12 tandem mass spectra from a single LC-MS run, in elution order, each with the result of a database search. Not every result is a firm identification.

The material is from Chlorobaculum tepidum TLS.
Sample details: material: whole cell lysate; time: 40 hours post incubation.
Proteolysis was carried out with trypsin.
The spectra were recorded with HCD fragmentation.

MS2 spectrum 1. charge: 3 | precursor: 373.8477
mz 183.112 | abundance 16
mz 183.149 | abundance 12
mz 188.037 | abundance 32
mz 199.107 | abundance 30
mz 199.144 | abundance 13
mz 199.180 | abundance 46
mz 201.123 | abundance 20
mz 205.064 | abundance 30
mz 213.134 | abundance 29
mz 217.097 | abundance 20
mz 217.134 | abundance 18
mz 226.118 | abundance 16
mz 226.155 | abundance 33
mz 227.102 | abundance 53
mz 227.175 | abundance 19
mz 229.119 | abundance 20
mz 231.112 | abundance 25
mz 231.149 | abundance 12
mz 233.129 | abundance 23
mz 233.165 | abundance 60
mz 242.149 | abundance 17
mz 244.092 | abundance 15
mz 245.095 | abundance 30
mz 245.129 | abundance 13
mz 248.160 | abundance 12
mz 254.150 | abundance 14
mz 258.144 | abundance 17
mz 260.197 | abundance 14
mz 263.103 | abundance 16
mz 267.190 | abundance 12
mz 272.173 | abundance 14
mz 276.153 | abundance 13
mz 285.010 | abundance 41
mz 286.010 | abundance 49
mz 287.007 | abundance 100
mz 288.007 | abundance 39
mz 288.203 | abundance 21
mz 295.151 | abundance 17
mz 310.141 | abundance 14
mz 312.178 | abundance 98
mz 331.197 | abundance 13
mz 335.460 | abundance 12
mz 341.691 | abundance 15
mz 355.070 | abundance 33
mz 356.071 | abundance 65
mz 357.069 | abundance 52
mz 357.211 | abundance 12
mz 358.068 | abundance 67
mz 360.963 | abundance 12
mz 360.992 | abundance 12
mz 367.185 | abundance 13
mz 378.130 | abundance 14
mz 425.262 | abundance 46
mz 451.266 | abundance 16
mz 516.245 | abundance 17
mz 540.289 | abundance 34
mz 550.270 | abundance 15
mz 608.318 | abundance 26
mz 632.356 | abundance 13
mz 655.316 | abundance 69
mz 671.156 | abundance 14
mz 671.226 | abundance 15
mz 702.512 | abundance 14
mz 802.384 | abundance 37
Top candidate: GM[+15.9949]LFDDLHR (confidence 0.99)
Calculated monoisotopic mass: 1118.5179 Da
Source protein: DNA-directed DNA polymerase (CT2284, Q8KA84)
Position in protein: 158-166
Organism: Chlorobaculum tepidum
Annotation: b2 at 205.064; y3^2 at 213.134; b3-64 at 254.150; y2-17 at 295.151; y2 at 312.178; internal FDD at 378.130; y3 at 425.262; b5-64 at 516.245; y4 at 540.289; y5 at 655.316; y6 at 802.384

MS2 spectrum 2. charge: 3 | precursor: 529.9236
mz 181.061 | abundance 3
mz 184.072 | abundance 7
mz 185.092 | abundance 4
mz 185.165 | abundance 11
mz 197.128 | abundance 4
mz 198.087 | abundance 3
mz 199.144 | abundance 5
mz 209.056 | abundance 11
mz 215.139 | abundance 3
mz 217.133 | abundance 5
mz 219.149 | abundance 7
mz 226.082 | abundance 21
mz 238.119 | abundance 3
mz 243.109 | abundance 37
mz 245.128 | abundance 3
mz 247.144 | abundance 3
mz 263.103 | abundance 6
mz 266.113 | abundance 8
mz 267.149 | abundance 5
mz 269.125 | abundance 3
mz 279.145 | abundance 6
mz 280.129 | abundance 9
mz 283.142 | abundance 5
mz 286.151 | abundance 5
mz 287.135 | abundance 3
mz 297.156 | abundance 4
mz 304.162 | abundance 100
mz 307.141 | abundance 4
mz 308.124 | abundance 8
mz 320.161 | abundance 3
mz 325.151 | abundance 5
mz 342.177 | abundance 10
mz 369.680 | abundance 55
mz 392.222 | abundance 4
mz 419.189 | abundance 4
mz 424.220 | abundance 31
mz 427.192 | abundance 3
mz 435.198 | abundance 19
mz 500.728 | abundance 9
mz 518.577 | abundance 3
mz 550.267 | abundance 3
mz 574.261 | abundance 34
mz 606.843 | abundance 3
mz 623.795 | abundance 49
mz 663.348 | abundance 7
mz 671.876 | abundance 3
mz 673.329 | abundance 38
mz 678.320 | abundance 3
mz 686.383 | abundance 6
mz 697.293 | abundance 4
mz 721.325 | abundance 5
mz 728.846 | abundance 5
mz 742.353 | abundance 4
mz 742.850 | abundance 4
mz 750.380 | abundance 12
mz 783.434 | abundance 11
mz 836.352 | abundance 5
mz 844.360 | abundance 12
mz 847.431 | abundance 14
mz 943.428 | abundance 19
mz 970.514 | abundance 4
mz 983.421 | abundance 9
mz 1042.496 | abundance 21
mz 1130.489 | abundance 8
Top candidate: NQVVFFDYRDER (confidence 0.99)
Calculated monoisotopic mass: 1586.7478 Da
Source protein: Small ribosomal subunit protein bS18 (rpsR, Q8KAM3)
Position in protein: 14-25
Organism: Chlorobaculum tepidum
Annotation: internal VV at 199.144; internal VF-28 at 219.149; b2-17 at 226.082; b2 at 243.109; internal VF at 247.144; internal FD at 263.103; y4-18^2 at 279.145; y2-18 at 286.151; y2-17 at 287.135; y2 at 304.162; b3-17 at 325.151; b3 at 342.177; y5^2 at 369.680; y3 at 419.189; b4-17 at 424.220; y6^2 at 427.192; internal DYR at 435.198; y7^2 at 500.728; y8^2 at 574.261; y9^2 at 623.795; y10^2 at 673.329; y5-17 at 721.325; y11-17^2 at 728.846; y6-17 at 836.352; y7-17 at 983.421; y8-17 at 1130.489

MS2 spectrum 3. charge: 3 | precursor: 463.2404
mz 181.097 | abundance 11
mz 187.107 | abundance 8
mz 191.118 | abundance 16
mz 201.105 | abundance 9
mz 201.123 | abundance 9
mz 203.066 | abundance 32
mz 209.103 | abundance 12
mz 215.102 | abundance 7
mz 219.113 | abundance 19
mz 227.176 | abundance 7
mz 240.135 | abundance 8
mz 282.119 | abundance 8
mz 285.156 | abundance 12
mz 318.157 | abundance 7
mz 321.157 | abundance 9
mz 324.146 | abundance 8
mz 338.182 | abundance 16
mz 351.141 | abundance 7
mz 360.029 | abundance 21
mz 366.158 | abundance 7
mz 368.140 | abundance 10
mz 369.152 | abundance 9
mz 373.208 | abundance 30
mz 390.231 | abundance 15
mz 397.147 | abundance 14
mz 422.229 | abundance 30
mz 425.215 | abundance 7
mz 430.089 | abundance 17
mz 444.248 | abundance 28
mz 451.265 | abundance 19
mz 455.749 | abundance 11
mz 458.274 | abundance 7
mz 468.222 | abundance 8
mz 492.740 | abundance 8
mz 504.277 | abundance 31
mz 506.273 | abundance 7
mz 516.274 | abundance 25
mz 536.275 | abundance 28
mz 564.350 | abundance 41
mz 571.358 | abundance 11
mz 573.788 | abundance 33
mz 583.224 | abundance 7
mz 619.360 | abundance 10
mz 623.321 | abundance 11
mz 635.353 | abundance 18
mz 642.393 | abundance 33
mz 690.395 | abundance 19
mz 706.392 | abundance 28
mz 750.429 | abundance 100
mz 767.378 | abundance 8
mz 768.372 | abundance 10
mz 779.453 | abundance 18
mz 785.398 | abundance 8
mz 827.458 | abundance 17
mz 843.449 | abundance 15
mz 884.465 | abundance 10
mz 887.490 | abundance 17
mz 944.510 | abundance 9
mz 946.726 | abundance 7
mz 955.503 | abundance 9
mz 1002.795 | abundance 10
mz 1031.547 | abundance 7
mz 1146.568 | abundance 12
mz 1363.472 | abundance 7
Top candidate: AAVDSGHWLLYR (confidence 0.99)
Calculated monoisotopic mass: 1386.7044 Da
Source protein: Pyruvate flavodoxin/ferrodoxin oxidoreductase (nifJ, Q8KC02)
Position in protein: 1099-1110
Organism: Chlorobaculum tepidum
Annotation: internal SGH at 282.119; y2-17 at 321.157; y2 at 338.182; internal DSGH at 397.147; y6^2 at 444.248; y3 at 451.265; y8^2 at 516.274; y4 at 564.350; y9^2 at 573.788; y10^2 at 623.321; y5 at 750.429; y6 at 887.490; y7 at 944.510; y8 at 1031.547; y9 at 1146.568

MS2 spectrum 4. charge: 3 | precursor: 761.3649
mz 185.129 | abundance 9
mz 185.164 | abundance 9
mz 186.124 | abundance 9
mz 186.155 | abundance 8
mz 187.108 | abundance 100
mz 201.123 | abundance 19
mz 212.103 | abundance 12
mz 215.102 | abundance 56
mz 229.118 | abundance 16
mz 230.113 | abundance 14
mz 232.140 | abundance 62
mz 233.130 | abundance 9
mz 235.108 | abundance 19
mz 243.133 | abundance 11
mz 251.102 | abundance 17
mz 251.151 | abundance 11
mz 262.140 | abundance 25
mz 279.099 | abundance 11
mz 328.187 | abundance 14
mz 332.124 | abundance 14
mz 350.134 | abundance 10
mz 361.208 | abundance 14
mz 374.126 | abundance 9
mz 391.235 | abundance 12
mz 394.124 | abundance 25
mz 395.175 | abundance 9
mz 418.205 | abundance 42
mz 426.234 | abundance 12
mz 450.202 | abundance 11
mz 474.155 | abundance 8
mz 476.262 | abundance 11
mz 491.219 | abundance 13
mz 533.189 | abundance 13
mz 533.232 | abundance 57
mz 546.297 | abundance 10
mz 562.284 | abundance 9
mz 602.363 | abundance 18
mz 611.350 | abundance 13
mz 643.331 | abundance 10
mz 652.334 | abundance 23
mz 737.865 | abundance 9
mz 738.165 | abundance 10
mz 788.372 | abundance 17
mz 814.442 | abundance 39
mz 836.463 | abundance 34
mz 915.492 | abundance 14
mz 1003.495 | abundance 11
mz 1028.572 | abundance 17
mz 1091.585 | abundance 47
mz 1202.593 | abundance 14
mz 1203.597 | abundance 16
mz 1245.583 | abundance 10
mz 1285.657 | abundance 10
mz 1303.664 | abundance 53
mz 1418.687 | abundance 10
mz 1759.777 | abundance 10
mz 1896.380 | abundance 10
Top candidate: DVIDFSMGNPDGPTPQHIVDK (confidence 0.90)
Calculated monoisotopic mass: 2281.0685 Da
Source protein: Aspartate aminotransferase (aspC-1, Q8KD15)
Position in protein: 34-54
Organism: Chlorobaculum tepidum
Annotation: a2 at 187.108; b2 at 215.102; y2 at 262.140; b3 at 328.187; internal DFS-18 at 332.124; internal DFS at 350.134; y3 at 361.208; internal PQHI at 476.262; y10^2 at 546.297; y5 at 611.350; y12-18^2 at 643.331; y12^2 at 652.334; y14^2 at 737.865; y7 at 836.463; y10 at 1091.585; y12-18 at 1285.657; y12 at 1303.664

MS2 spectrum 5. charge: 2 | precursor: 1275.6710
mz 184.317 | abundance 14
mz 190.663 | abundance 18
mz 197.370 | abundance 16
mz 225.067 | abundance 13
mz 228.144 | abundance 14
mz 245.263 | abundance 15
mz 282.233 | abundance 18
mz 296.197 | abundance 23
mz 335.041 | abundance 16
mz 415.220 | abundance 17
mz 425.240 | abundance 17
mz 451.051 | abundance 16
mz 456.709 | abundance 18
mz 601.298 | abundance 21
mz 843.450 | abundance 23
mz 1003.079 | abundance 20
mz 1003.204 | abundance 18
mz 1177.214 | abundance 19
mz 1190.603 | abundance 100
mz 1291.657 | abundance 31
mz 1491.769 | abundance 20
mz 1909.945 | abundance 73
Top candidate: ITVVDLPGTYSLTPYSPEEIVTR (confidence 0.60); or none of these (confidence 0.40)
Annotation: b3-18 at 296.197; internal TVVD at 415.220; internal VDLP at 425.240; y7 at 843.450; y10 at 1190.603; y11 at 1291.657; y13 at 1491.769; y17 at 1909.945

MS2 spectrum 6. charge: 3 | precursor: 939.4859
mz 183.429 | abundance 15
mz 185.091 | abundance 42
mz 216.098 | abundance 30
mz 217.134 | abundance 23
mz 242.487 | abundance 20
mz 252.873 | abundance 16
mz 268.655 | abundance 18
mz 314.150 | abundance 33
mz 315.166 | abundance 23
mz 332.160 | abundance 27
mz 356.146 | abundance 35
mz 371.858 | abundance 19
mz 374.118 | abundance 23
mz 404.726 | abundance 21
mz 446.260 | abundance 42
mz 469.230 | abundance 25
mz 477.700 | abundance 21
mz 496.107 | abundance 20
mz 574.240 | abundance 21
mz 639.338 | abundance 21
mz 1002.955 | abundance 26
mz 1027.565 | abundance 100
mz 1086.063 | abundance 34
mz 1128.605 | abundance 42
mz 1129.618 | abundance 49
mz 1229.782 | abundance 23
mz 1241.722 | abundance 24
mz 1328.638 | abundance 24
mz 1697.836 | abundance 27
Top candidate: SPFTNVLSDEEIDKLTPEELLGEIK (confidence 0.90)
Calculated monoisotopic mass: 2815.4379 Da
Source protein: Peptidase, M16 family (CT1548, Q8KC77)
Position in protein: 673-697
Organism: Chlorobaculum tepidum
Annotation: b2 at 185.091; internal TN at 216.098; b3-18 at 314.150; internal TNV at 315.166; b3 at 332.160; internal PEE at 356.146; internal DEE at 374.118; y4 at 446.260; internal PEEL at 469.230; internal PEELLG at 639.338; y9 at 1027.565; y19^2 at 1086.063; y10 at 1128.605; y10 isotope at 1129.618

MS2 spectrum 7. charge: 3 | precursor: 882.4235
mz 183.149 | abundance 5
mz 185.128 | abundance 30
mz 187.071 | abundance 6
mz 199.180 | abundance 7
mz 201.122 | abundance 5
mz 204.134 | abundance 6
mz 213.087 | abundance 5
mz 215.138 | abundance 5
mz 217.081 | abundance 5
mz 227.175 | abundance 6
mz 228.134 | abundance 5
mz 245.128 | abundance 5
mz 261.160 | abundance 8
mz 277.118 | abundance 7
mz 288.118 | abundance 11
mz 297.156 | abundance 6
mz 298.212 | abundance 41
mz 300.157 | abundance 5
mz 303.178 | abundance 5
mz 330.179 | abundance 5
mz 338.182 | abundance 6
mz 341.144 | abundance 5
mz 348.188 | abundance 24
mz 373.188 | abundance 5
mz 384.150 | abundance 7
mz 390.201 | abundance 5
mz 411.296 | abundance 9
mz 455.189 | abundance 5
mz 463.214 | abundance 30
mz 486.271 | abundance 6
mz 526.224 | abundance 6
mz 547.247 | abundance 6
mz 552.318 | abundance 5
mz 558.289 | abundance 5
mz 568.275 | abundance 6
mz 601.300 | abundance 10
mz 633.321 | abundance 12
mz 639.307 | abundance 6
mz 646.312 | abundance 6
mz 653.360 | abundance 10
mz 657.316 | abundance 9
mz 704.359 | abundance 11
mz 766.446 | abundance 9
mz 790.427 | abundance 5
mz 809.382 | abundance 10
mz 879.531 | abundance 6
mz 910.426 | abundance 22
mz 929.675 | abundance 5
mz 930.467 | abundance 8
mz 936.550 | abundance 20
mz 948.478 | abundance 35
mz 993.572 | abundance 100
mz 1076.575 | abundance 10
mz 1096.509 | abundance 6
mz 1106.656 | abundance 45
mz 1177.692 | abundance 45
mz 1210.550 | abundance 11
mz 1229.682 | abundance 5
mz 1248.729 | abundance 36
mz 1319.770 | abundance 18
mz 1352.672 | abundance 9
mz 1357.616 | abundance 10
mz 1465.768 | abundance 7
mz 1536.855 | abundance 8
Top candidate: ALASGEFIEEQIFNWTYVDEQR (confidence 0.90)
Calculated monoisotopic mass: 2644.2445 Da
Source protein: Type III restriction system endonuclease, putative (CT1161, Q8KD93)
Position in protein: 336-357
Organism: Chlorobaculum tepidum
Annotation: b2 at 185.128; y2 at 303.178; y4 at 547.247; y5 at 646.312; y6 at 809.382; y7 at 910.426; y8 at 1096.509; y9 at 1210.550; y10 at 1357.616
Looks chimeric with: GGISEAAAIGGLLTTLYR, charge 2, m/z 881.99; its peaks: b3 at 228.134; y2 at 338.182; y4 at 552.318; y5 at 653.360; b8 at 657.316; y6 at 766.446; y7 at 879.531; y8 at 936.550; y9 at 993.572; y10 at 1106.656; y11 at 1177.692; y12 at 1248.729; y13 at 1319.770

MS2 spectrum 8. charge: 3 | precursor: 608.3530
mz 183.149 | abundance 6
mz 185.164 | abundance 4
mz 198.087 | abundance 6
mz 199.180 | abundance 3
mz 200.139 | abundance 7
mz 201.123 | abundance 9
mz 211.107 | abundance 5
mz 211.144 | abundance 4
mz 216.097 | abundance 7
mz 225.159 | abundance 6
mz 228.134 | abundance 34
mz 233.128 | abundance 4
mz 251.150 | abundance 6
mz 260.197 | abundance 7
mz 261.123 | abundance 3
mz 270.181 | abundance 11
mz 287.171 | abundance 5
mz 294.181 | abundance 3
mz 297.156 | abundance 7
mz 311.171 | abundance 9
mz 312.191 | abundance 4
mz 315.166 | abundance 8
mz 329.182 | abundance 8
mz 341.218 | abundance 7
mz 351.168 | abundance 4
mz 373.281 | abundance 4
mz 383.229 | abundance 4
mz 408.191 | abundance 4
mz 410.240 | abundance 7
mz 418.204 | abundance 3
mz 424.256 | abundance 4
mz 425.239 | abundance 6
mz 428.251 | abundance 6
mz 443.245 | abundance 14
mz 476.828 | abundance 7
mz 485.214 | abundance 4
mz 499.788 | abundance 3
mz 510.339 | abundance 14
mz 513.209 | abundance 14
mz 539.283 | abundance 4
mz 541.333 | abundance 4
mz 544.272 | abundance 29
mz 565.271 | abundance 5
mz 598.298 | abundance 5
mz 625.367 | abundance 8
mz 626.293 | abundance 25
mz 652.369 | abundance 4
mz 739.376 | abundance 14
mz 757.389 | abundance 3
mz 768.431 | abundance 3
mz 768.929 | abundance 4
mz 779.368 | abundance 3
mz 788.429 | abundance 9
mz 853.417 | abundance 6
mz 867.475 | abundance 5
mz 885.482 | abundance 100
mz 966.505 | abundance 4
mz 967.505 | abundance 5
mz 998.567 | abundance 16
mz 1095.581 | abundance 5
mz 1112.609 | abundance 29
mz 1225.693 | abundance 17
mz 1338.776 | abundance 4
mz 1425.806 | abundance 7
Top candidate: GLVQSIINLPYDHILK (confidence 0.99)
Calculated monoisotopic mass: 1822.0353 Da
Source protein: Carboxyl-terminal protease (ctpA-2, Q8KAA8)
Position in protein: 344-359
Organism: Chlorobaculum tepidum
Annotation: internal LP-28 at 183.149; internal QS-18 at 198.087; internal VQ-28 at 200.139; internal SI at 201.123; internal LP at 211.144; internal QS at 216.097; internal VQ at 228.134; internal PY-28 at 233.128; internal HI at 251.150; y2 at 260.197; internal PY at 261.123; b3 at 270.181; internal VQS-18 at 297.156; internal QSI-18 at 311.171; internal VQS at 315.166; internal QSI at 329.182; internal LVQ at 341.218; y3 at 373.281; internal LVQS at 428.251; y7^2 at 443.245; y8^2 at 499.788; y4 at 510.339; internal PYDH at 513.209; y5 at 625.367; internal PYDHI at 626.293; internal PYDHIL at 739.376; y13-18^2 at 768.431; y13-17^2 at 768.929; y6 at 788.429; y7-18 at 867.475; y7 at 885.482; y8 at 998.567; y9-17 at 1095.581; y9 at 1112.609; y10 at 1225.693; y11 at 1338.776; y12 at 1425.806

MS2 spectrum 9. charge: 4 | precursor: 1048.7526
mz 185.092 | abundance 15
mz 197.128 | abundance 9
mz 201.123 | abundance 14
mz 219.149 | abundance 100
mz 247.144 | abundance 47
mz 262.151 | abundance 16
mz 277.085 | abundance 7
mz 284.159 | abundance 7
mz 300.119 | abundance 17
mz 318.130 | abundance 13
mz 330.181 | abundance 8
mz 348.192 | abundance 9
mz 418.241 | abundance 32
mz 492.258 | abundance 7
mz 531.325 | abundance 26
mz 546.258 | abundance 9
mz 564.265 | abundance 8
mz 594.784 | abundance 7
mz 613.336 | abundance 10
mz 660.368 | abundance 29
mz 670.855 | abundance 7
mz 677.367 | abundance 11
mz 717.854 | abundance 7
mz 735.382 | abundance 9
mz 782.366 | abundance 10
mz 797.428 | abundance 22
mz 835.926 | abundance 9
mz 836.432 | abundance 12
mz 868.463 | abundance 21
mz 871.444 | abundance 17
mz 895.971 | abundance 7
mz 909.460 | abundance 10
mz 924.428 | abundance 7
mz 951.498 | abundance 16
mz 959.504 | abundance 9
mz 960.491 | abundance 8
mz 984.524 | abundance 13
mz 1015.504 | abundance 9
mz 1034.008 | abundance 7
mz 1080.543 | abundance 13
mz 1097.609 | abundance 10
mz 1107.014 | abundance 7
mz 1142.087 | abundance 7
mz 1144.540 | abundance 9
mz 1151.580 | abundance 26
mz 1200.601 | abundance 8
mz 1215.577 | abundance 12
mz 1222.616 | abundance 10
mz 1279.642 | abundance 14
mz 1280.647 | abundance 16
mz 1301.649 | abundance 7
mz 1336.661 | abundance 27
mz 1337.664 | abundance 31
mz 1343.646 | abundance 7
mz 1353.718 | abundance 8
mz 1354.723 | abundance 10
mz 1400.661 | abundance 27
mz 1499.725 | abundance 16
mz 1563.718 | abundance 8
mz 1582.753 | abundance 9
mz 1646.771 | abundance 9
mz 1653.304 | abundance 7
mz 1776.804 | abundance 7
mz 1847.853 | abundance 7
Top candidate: FVTTDPVSAHELHLLQQFFAAEM[+15.9949]YGGAAEM[+15.9949]AHELGVSR (confidence 0.90)
Calculated monoisotopic mass: 4190.9830 Da
Source protein: Exopolyphosphatase, putative (CT1713, Q8KBS0)
Position in protein: 175-212
Organism: Chlorobaculum tepidum
Annotation: internal PV at 197.128; internal VT at 201.123; a2 at 219.149; b2 at 247.144; y2 at 262.151; internal EM[+15.9949] at 277.085; internal PVS at 284.159; internal TTD-18 at 300.119; internal TTD at 318.130; b3-18 at 330.181; b3 at 348.192; y4 at 418.241; internal PVSAH at 492.258; y5 at 531.325; b5-18 at 546.258; b5 at 564.265; y6 at 660.368; b13^2 at 717.854; y15^2 at 782.366; y7 at 797.428; y8 at 868.463; y9-64 at 951.498; y9 at 1015.504; y10-64 at 1080.543; y10 at 1144.540; y11-64 at 1151.580; y11 at 1215.577; y12-64 at 1222.616; b12-18 at 1279.642; b12-18 isotope at 1280.647; y14-64 at 1336.661; y14-64 isotope at 1337.664; y13 at 1343.646; y14 at 1400.661; y15-64 at 1499.725; y15 at 1563.718

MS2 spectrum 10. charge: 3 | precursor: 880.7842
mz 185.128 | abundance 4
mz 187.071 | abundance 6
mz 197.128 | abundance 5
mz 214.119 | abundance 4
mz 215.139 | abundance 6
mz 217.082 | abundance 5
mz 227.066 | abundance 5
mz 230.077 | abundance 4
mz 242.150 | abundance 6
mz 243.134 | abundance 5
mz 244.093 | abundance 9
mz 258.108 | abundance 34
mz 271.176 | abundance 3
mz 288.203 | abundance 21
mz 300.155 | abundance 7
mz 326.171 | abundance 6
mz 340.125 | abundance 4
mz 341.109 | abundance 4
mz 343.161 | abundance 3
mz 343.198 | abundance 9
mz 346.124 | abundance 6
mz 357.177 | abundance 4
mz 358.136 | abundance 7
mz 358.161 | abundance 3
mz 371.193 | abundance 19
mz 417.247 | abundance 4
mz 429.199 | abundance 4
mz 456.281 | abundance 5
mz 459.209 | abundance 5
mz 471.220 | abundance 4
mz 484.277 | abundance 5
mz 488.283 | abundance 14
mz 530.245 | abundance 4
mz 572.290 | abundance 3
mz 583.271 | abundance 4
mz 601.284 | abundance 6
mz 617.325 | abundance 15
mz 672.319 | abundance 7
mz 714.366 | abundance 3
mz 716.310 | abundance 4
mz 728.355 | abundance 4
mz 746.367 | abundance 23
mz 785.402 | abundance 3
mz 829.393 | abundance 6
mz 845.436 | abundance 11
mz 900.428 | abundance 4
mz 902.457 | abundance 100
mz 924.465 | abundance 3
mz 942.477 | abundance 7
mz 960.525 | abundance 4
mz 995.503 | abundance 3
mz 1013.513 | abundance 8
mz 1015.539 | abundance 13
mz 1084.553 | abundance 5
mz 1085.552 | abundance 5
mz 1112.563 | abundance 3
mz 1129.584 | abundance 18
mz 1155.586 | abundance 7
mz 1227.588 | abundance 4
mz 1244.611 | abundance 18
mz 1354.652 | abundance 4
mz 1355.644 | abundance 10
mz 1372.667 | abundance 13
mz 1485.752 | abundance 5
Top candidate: AGEIITDELAAAIQDNIGVEEAEIR (confidence 0.99)
Calculated monoisotopic mass: 2639.3290 Da
Source protein: DNA-directed RNA polymerase subunit beta' (rpoC, Q8KG14)
Position in protein: 915-939
Organism: Chlorobaculum tepidum
Annotation: internal LA at 185.128; internal GE at 187.071; internal IT-18 at 197.128; internal AAA at 214.119; internal IT at 215.139; internal TD at 217.082; internal DN at 230.077; internal IQ at 242.150; internal EI at 243.134; internal QD at 244.093; b3 at 258.108; y2-17 at 271.176; y2 at 288.203; internal GEI at 300.155; internal DNI at 343.161; a4 at 343.198; internal TDE at 346.124; internal IQD at 357.177; internal QDN at 358.136; internal DEL at 358.161; b4 at 371.193; y3 at 417.247; internal DELA at 429.199; a5 at 456.281; internal ITDE at 459.209; internal IQDN at 471.220; b5 at 484.277; y4 at 488.283; y5 at 617.325; y6-18 at 728.355; y6 at 746.367; b8 at 829.393; y7 at 845.436; y8 at 902.457; b9-18 at 924.465; b9 at 942.477; b10-18 at 995.503; b10 at 1013.513; y9 at 1015.539; b11 at 1084.553; b11 isotope at 1085.552; y10-17 at 1112.563; y10 at 1129.584; b12 at 1155.586; y11-17 at 1227.588; y11 at 1244.611; y12-18 at 1354.652; y12-17 at 1355.644; y12 at 1372.667; y13 at 1485.752

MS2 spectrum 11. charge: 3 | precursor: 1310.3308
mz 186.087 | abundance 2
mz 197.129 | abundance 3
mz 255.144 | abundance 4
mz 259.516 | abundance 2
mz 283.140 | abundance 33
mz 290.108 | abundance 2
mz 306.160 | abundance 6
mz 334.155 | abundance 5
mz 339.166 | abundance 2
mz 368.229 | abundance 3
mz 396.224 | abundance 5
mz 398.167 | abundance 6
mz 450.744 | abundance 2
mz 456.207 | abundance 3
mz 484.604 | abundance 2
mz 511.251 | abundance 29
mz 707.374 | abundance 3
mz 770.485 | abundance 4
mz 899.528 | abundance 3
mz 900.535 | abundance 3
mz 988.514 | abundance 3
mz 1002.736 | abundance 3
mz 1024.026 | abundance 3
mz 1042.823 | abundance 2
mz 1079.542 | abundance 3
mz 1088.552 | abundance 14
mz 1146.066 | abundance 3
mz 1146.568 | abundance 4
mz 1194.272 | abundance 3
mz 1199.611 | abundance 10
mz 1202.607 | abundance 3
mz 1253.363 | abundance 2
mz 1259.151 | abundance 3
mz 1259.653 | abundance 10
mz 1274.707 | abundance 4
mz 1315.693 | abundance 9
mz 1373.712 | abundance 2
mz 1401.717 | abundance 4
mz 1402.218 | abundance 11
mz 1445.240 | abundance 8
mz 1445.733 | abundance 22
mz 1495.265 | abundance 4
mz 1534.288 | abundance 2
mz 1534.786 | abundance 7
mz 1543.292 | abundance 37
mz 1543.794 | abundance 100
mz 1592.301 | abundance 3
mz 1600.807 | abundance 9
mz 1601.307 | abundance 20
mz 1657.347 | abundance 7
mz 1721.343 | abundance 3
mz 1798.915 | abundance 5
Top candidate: FWPGQIDPVSGDILLDEASQASGRDVFEELGAAVLAR (confidence 0.90)
Calculated monoisotopic mass: 3927.9643 Da
Source protein: Uncharacterized protein (CT2147, Q8KAK9)
Position in protein: 320-356
Organism: Chlorobaculum tepidum
Annotation: internal PGQ at 283.140; a2 at 306.160; b2 at 334.155; internal PGQI at 396.224; internal PVSGD at 456.207; internal PGQID at 511.251; y8 at 770.485; y9 at 899.528; y19^2 at 988.514; y20^2 at 1024.026; y21-18^2 at 1079.542; y21^2 at 1088.552; y22^2 at 1146.066; y22^2 isotope at 1146.568; y23^2 at 1202.607; y24^2 at 1259.151; y12 at 1274.707; y25^2 at 1315.693; y27^2 at 1401.717; y27^2 isotope at 1402.218; y28^2 at 1445.240; y28^2 isotope at 1445.733; y30-18^2 at 1534.288; y30-17^2 at 1534.786; y30^2 at 1543.292; y30^2 isotope at 1543.794; y31-17^2 at 1592.301; y31^2 at 1600.807; y31^2 isotope at 1601.307; y32^2 at 1657.347

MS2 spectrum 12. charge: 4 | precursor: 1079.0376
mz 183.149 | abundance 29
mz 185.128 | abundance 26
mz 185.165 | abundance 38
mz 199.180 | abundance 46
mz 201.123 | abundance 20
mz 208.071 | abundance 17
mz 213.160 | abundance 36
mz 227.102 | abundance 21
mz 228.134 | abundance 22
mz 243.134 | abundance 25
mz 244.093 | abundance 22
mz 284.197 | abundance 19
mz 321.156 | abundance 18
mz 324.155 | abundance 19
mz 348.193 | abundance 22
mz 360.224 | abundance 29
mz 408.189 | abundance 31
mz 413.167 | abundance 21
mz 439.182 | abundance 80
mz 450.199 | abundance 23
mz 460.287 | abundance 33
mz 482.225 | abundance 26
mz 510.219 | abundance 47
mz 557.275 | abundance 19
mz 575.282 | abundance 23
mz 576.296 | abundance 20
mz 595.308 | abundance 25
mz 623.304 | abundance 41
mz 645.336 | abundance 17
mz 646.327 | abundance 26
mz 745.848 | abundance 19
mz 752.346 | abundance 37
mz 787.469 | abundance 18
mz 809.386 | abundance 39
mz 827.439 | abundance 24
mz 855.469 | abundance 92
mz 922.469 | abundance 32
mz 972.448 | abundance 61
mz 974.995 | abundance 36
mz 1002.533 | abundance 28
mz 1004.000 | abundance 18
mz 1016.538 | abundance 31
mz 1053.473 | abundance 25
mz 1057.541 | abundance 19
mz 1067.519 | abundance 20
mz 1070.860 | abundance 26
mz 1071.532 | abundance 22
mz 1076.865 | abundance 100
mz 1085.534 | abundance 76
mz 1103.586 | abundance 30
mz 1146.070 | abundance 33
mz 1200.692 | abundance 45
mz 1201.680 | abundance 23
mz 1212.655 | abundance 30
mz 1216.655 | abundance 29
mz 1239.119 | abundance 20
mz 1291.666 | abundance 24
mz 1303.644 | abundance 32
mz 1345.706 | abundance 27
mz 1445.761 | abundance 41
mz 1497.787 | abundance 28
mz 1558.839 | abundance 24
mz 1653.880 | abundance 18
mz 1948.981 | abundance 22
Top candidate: MSDKIAYYIPPEDAIESVDQVFDELEDIREILTDNVK (confidence 0.90)
Calculated monoisotopic mass: 4312.0985 Da
Source protein: Putative arsenical pump-driving ATPase (CT1945, Q46366)
Position in protein: 173-209
Organism: Chlorobaculum tepidum
Annotation: internal PPE at 324.155; internal IAY at 348.193; y3 at 360.224; internal PEDA at 413.167; internal PPED at 439.182; internal PPEDA at 510.219; b5-18 at 557.275; b5 at 575.282; y5 at 576.296; internal PPEDAI at 623.304; b6 at 646.327; b7 at 809.386; b8 at 972.448; y16^2 at 974.995; a9 at 1057.541; b9-18 at 1067.519; y28^3 at 1076.865; b9 at 1085.534; y19^2 at 1146.070; y10 at 1200.692; y21^2 at 1239.119; y22^2 at 1303.644; y16 at 1948.981